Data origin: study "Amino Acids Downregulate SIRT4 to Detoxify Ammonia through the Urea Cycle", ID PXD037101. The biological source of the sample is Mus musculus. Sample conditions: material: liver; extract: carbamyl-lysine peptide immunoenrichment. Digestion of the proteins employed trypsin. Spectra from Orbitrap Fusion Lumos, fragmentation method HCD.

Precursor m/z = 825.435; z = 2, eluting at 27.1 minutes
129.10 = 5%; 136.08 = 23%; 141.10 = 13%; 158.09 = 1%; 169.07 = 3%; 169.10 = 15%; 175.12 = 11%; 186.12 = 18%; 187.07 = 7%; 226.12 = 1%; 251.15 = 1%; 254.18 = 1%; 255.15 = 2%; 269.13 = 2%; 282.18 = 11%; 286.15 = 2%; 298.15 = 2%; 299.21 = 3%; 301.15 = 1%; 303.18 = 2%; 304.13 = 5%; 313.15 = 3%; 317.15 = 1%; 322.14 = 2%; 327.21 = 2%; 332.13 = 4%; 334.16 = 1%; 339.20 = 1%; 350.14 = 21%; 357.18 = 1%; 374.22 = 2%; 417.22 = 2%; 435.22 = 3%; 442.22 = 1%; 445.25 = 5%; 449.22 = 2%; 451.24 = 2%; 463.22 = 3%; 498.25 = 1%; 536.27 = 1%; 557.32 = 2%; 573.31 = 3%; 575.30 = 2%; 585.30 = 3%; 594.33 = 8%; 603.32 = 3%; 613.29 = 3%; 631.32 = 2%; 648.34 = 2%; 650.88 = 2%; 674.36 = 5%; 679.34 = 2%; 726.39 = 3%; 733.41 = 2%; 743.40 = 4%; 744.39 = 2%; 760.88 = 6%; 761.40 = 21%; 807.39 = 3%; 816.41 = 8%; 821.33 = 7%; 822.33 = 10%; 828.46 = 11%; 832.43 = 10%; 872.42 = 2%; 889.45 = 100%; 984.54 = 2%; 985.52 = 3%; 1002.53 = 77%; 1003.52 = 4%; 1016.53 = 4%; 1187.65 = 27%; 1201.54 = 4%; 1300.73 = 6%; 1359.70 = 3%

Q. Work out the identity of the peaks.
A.
| m/z | ion |
|---|---|
| 136.08 | imm Y |
| 158.09 | y1-NH3 |
| 175.12 | y1 |
| 187.07 | b2 |
| 286.15 | y2-NH3 |
| 299.21 | internal LK[+57.0215] |
| 301.15 | internal TQA |
| 303.18 | y2 |
| 317.15 | internal STQ |
| 322.14 | a3 |
| 332.13 | b3-H2O |
| 350.14 | b3 |
| 357.18 | y3-NH3 |
| 374.22 | y3 |
| 435.22 | a4 |
| 445.25 | y4 |
| 463.22 | b4 |
| 573.31 | y5 |
| 594.33 | y11²⁺ |
| 603.32 | b11²⁺ |
| 631.32 | b5-NH3 |
| 648.34 | b5 |
| 650.88 | y12²⁺ |
| 674.36 | y6 |
| 743.40 | b6-H2O |
| 744.39 | b6-NH3 |
| 761.40 | y7 |
| 832.43 | y8 |
| 872.42 | y9-NH3 |
| 889.45 | y9 |
| 984.54 | y10-H2O |
| 985.52 | y10-NH3 |
| 1002.53 | y10 |
| 1187.65 | y11 |
| 1300.73 | y12 |

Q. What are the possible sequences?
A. EGYLK[+57.0215]IGASTQAAQR
ID confidence: good, 90%
Other candidates: none